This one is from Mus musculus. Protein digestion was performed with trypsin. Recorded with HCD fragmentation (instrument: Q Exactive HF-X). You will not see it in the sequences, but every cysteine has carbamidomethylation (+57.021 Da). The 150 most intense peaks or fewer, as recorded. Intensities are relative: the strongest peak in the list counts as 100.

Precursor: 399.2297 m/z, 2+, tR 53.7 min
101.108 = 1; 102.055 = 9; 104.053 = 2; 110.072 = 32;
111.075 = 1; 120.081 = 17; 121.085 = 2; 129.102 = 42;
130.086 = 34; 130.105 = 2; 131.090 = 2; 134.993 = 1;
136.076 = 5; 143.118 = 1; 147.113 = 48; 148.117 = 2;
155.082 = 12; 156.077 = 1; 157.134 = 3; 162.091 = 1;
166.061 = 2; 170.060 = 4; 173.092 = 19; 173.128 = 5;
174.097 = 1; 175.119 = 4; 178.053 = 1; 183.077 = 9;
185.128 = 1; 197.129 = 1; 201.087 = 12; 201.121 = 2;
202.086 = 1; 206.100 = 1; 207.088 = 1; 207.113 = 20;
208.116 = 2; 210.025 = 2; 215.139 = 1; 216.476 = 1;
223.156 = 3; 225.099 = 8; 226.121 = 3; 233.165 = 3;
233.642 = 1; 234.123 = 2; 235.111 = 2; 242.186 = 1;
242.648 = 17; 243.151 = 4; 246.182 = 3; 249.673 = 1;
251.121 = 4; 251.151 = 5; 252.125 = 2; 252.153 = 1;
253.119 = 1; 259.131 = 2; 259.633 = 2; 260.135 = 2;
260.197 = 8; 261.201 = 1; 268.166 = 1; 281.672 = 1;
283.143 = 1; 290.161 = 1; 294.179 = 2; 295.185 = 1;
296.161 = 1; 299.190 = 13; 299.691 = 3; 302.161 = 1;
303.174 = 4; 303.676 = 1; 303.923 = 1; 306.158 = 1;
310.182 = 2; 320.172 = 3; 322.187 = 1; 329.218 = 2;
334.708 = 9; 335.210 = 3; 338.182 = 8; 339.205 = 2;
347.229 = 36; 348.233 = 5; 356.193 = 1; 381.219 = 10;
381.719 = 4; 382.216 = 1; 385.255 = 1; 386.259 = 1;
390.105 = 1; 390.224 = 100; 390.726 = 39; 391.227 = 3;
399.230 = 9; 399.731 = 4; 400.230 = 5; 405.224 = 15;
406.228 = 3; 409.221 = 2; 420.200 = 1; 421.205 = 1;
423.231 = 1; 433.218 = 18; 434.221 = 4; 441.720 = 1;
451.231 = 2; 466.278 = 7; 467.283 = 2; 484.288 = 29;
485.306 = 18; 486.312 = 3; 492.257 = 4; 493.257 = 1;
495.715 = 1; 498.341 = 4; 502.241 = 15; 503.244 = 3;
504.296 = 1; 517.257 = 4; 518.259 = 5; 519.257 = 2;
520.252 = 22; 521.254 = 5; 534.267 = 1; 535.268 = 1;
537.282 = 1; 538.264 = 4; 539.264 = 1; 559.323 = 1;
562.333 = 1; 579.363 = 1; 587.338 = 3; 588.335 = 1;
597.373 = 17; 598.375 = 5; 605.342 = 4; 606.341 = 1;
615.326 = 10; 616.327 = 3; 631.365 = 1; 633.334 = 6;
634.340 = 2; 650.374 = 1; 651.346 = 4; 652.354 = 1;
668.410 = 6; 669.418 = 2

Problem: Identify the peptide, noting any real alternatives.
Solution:
  EALHSIK	99%

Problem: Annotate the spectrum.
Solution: 101.108 -> immonium K, 102.055 -> a1+, 110.072 -> immonium H, 111.075 -> immonium H isotope, 129.102 -> y1-H2O+, 130.086 -> y1-NH3+, 130.105 -> y1-H2O+ isotope, 131.090 -> y1-NH3+ isotope, 147.113 -> y1+, 148.117 -> y1+ isotope, 157.134 -> internal AL-CO, 173.092 -> a2+, 174.097 -> a2+ isotope, 183.077 -> b2-H2O+, 185.128 -> internal AL, 201.087 -> b2+, 207.088 -> internal HS-H2O, 223.156 -> internal LH-CO, 225.099 -> internal HS, 226.121 -> b4++, 233.642 -> y4-H2O++, 242.186 -> y2-H2O+, 242.648 -> y4++, 243.151 -> y4++ isotope, 251.151 -> internal LH, 252.153 -> internal LH isotope, 260.197 -> y2+, 261.201 -> y2+ isotope, 296.161 -> b3-H2O+, 299.190 -> y5++, 299.691 -> y5++ isotope, 320.172 -> internal LHS-H2O, 322.187 -> internal ALH, 329.218 -> y3-H2O+, 334.708 -> y6++, 335.210 -> y6++ isotope, 338.182 -> internal LHS, 347.229 -> y3+, 348.233 -> y3+ isotope, 390.224 -> prec-H2O++, 390.726 -> prec-H2O++ isotope, 391.227 -> prec-H2O++ 2nd isotope, 399.230 -> prec++, 399.731 -> prec++ isotope, 409.221 -> internal ALHS, 433.218 -> b4-H2O+, 434.221 -> b4-H2O+ isotope, 451.231 -> b4+, 466.278 -> y4-H2O+, 467.283 -> y4-H2O+ isotope, 484.288 -> y4+, 520.252 -> b5-H2O+, 521.254 -> b5-H2O+ isotope, 538.264 -> b5+, 539.264 -> b5+ isotope, 579.363 -> y5-H2O+, 597.373 -> y5+, 598.375 -> y5+ isotope, 633.334 -> b6-H2O+, 634.340 -> b6-H2O+ isotope, 651.346 -> b6+, 652.354 -> b6+ isotope, 668.410 -> y6+, 669.418 -> y6+ isotope

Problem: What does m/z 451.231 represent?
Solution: m/z 451.231: b4+, the first 4 residues (EALH), charge 1+.

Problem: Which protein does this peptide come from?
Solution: Carbonic anhydrase 2 (Ca2, P00920), residues 161 to 167.

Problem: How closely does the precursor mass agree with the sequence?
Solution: Referenced to the computed m/z of 399.2294, the error is +0.7 ppm.

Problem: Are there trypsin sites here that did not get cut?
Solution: None were missed.